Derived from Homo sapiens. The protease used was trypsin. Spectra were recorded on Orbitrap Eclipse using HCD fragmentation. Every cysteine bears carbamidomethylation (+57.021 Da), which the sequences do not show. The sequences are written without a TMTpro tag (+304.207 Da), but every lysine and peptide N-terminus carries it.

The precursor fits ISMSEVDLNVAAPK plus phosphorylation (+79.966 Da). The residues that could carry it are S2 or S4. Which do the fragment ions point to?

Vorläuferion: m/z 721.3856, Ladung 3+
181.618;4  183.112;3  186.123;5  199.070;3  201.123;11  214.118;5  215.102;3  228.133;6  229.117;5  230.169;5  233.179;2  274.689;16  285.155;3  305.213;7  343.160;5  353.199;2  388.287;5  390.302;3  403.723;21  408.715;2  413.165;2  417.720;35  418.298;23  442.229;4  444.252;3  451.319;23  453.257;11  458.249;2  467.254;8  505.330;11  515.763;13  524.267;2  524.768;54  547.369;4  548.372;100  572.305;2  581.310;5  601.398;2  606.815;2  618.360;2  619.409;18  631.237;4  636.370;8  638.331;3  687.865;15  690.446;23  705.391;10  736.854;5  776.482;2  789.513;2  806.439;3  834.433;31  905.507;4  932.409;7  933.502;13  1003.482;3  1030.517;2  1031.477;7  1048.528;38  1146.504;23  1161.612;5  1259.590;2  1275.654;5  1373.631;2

The fragment evidence, b2 at 505.330 and b3 at 636.370, agrees with S4 but not with S2. Result: site S4, ISMS[Phospho]EVDLNVAAPK.

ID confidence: 99%
Explained peaks:
548.372,y2
1048.528,b7-H3PO4
834.433,b5-H3PO4
690.446,y4
418.298,b1
451.319,y1
1146.504,b7
619.409,y3
274.689,y2^2
933.502,b6-H3PO4
505.330,b2
201.123,int(EV-CO)
705.391,b4-H3PO4
636.370,b3
1031.477,b6
932.409,b5
305.213,whole tag
228.133,int(LN)
1161.612,b8-H3PO4
214.118,int(NV)
229.117,int(EV)
1275.654,b9-H3PO4
343.160,int(DLN)
186.123,int(NV-CO)
442.229,int(VDLN)
390.302,a1
285.155,int(NVA)
215.102,int(VD)
1003.482,a6
618.360,b3-H2O
789.513,y5
1259.590,b8
1373.631,b9
601.398,y3-H2O